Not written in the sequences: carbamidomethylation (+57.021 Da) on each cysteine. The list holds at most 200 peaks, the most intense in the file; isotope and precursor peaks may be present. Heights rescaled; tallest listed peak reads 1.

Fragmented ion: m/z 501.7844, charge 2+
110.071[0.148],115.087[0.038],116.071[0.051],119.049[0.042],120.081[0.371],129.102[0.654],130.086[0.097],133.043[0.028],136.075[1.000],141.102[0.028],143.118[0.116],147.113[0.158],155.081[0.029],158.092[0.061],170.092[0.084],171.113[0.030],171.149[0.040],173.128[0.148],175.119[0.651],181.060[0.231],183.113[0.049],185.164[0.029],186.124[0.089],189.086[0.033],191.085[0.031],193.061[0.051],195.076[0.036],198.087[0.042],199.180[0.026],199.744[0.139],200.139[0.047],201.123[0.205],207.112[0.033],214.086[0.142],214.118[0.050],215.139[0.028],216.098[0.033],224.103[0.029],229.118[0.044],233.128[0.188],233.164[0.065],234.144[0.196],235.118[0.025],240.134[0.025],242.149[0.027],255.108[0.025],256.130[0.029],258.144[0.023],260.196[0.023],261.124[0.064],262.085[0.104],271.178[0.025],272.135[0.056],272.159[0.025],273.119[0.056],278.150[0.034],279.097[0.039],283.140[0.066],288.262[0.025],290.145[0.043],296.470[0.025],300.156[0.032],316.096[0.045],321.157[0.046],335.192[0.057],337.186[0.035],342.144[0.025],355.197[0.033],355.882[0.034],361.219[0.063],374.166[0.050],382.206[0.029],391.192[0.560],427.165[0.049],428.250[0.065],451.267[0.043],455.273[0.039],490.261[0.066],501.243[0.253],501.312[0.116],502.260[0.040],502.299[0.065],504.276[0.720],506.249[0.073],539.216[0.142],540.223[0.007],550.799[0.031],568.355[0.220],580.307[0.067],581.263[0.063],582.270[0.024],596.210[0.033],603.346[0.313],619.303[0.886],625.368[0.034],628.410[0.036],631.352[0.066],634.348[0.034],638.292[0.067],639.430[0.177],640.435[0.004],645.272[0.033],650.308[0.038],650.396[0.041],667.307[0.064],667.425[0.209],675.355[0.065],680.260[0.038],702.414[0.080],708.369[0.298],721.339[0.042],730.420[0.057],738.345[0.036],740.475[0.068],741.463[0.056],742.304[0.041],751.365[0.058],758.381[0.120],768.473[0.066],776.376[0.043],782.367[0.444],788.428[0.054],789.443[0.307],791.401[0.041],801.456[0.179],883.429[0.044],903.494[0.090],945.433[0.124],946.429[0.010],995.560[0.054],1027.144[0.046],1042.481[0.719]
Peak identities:
* 175.119 = y1
* 361.219 = y3
* 490.261 = y4
* 603.346 = y5
* 702.414 = y6
* 789.443 = y7
* 903.494 = y8
* 214.118 = b2
* 158.092 = y1-NH3
* 283.140 = b3-H2O
* 382.206 = b4-H2O
* 186.124 = a2
Call: VNSVLEVSR
Certainty: highly likely, 90%
Also possible: none found
PTMs: none
Cleavages seen: 7 of 8
Measured neutral mass: 1001.554 Da
Another precursor seems to contribute: NM[Oxidation]AKPYYDITDR (3+, m/z 501.57): b2 262.085, y2 290.145, y3 391.192, y4 504.276, y5 619.303, y6 782.367, y7 945.433, y8 1042.481

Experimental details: Sample from Schistosoma mansoni. Conditions of this sample: material: esophageal fragment of adult worm; time: adult, 45 days after mouse infection. Proteins were subjected to digestion with trypsin. The measurements were made on Q Exactive HF.